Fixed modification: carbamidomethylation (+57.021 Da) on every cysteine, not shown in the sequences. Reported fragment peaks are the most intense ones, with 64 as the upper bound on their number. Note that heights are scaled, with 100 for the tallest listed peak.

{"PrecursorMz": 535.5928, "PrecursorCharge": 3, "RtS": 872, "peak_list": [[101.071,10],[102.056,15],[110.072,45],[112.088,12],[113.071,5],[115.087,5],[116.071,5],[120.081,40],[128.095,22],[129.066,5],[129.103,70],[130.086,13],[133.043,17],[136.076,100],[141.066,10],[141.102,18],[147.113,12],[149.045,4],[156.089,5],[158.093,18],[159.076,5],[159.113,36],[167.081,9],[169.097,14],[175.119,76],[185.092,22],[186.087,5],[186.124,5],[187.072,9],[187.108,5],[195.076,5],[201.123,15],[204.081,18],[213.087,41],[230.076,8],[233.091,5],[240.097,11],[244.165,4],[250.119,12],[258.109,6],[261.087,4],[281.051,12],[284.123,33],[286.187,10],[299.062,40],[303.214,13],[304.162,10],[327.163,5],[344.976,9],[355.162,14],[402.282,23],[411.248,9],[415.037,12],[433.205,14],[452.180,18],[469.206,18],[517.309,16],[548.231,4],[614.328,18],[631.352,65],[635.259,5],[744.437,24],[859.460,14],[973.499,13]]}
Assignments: 112.088 is immonium R-17 | 136.076 is immonium Y | 158.093 is y1-17 | 159.076 is int(DA-28) | 175.119 is y1 | 185.092 is a2 | 186.087 is int(AN) | 187.072 is int(DA) | 195.076 is b2-18 | 213.087 is b2 | 230.076 is int(ND) | 258.109 is int(DAA) | 284.123 is b3 | 286.187 is y2-17 | 303.214 is y2 | 327.163 is a4 | 355.162 is b4 | 402.282 is y3 | 452.180 is b5-17 | 469.206 is b5 | 517.309 is y4 | 614.328 is y5-17 | 631.352 is y5 | 744.437 is y6 | 859.460 is y7 | 973.499 is y8
Interpretation: PDAANYNDINDVKR
How sure: confident
Also possible: none
Elemental formula: C67H105N21O25
Monoisotopic mass: 1603.7590 Da
Intensity explained: 51%
Cleavages seen: 12 of 13
Protein match: Inorganic pyrophosphatase (PPA1, Q15181)
Location: 164-177
Observed mass: 1603.757 Da
Order not shown by the fragments: P1-D2

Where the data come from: Taxon: Homo sapiens. The sample: strain: HUVEC (primary human umbilical vein endothelial cells); material: endothelial cells; treatment: interleukin 1-beta; extract: cytoplasmic fraction; method: Q Exactive, data-dependent acquisition, label-free. Fragmentation method: HCD.